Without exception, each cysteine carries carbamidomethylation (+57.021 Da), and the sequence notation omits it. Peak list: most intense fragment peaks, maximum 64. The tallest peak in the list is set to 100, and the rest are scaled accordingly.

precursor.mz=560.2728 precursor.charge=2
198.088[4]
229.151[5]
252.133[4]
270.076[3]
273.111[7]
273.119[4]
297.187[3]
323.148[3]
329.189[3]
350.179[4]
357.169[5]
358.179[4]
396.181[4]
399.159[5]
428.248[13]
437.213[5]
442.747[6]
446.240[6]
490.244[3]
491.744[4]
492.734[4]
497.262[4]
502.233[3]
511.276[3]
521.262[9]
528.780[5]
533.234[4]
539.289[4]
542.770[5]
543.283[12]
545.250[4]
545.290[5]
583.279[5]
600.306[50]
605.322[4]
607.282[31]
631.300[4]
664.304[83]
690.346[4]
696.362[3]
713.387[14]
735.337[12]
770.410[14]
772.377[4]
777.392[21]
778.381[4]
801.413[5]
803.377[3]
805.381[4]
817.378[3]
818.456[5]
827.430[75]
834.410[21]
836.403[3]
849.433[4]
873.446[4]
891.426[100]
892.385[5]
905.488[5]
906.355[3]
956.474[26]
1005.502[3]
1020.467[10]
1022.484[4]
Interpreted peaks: 607.282 -> y5, 664.304 -> y6 +G, 777.392 -> y7 +L, 834.410 -> y8 +G, 891.426 -> y9 +G, 1020.467 -> y10 +E, 273.119 -> y2-NH3, 533.234 -> y4-NH3, 543.283 -> y5-CH4SO, 600.306 -> y6-CH4SO, 713.387 -> y7-CH4SO, 770.410 -> y8-CH4SO, 817.378 -> y8-NH3, 827.430 -> y9-CH4SO, 437.213 -> y9-H2O++, 956.474 -> y10-CH4SO, 502.233 -> y10-NH3++
Peptide call: VEGGLGGM[Oxidation]LDR [very strong, 99%]
PTMs: oxidation on M8 | Calculated mass: 1118.5390 Da | Error: -7.1 ppm | Backbone bonds with an ion: 6 of 10 | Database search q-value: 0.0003

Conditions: Taxon: Bos taurus. Conditions of this sample: strain: Holstein (donor dams); material: pooled embryos; setting: developed in vivo; time: blastocyst. Enzymatic digestion was performed using trypsin. Instrument = timsTOF Pro.